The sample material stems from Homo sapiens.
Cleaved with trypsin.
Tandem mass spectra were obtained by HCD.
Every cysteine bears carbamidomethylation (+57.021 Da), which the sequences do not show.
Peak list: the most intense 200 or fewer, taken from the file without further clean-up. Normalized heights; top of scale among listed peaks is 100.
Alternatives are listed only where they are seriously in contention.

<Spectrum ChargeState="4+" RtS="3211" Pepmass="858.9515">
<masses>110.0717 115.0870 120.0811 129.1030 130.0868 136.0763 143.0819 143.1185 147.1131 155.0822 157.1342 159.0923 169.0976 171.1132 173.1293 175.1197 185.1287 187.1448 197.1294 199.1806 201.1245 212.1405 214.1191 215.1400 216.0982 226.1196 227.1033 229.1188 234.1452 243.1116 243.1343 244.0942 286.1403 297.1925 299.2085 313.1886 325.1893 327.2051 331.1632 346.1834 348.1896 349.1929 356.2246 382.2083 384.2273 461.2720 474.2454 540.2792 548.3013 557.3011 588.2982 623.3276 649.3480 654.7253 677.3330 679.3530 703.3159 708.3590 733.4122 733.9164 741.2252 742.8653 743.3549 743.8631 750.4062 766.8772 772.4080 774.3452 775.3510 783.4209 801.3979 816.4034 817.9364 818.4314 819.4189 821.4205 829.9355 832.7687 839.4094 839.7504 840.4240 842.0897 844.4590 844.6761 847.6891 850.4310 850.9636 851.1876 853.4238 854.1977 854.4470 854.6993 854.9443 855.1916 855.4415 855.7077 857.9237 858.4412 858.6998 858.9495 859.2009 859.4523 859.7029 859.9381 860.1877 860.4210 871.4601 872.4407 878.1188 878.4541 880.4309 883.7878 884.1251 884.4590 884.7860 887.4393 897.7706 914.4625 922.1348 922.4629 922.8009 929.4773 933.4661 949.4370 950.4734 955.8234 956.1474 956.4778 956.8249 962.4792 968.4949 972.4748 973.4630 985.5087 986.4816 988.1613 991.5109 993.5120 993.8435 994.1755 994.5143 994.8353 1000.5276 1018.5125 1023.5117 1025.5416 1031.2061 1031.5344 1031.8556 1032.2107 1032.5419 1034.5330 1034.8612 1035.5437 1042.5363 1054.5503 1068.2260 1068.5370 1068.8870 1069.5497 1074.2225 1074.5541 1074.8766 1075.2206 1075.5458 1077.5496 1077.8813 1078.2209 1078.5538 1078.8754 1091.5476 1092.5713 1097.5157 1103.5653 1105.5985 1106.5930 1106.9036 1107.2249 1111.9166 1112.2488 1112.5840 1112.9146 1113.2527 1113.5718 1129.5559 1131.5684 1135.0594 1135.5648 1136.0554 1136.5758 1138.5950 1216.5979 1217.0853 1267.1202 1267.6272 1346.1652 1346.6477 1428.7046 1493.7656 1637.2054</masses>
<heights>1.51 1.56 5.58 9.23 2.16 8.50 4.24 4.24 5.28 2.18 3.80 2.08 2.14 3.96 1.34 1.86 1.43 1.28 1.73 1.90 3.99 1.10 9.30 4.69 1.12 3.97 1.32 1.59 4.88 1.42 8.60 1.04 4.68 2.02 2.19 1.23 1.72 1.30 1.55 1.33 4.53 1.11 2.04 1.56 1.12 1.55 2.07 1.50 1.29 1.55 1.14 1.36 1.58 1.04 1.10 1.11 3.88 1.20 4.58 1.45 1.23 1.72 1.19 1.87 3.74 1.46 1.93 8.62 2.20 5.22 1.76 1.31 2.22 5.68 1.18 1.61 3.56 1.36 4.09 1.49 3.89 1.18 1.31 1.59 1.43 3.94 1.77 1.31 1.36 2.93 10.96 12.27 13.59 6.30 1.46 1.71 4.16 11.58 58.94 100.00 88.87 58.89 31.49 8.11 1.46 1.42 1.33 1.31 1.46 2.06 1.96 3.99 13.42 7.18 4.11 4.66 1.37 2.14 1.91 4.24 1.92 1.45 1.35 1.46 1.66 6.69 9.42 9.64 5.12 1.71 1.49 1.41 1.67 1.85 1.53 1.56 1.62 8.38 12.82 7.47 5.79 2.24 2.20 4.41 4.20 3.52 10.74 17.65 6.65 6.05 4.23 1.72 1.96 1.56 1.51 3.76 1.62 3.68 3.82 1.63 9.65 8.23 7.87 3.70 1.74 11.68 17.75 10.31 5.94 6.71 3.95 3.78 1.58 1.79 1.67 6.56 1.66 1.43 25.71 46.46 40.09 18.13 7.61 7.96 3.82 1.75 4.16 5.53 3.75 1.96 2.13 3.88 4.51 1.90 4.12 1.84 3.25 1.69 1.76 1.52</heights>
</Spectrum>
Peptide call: [Acetyl]-GIEILTDMSRPVELSDRETLLNSATTSLNSK
Confidence in the match: 99%
Alternative assignments: -
Mods: acetylation on the N-terminus
Calculated mass: 3431.7454 Da
Error: +9.2 ppm
Backbone bonds with an ion: 17 of 30
From protein: T-complex protein 1 subunit delta (CCT4, P50991)
Taxon: Homo sapiens
Residues the ladder does not order: M8-D16, R17-E18, T19-S23
Marked peaks:
129.1030	y1-H2O
130.0868	y1-NH3
147.1131	y1
185.1287	a2
234.1452	y2
331.1632	y3-NH3
348.1896	y3
349.1929	y3 13C
461.2720	y4
548.3013	y5
649.3480	y6
750.4062	y7
817.9364	y15^2
854.4470	parent-H2O^4
854.6993	parent-NH3^4
854.9443	parent-NH3^4 13C
855.1916	parent-NH3^4 13C2
855.4415	parent-NH3^4 13C3
858.9495	parent^4
859.2009	parent^4 13C
859.4523	parent^4 13C2
859.7029	parent^4 13C3
871.4601	b23^3
883.7878	y24^3
922.1348	y25^3
922.4629	y25^3 13C
922.8009	y25^3 13C2
955.8234	y26^3
962.4792	b26^3
991.5109	b27^3
993.5120	y27^3
993.8435	y27^3 13C
994.1755	y27^3 13C2
994.5143	y27^3 13C3
1031.2061	y28^3
1031.5344	y28^3 13C
1042.5363	b18^2
1074.2225	y29^3
1074.5541	y29^3 13C
1111.9166	y30^3
1112.2488	y30^3 13C
1112.5840	y30^3 13C2
1112.9146	y30^3 13C3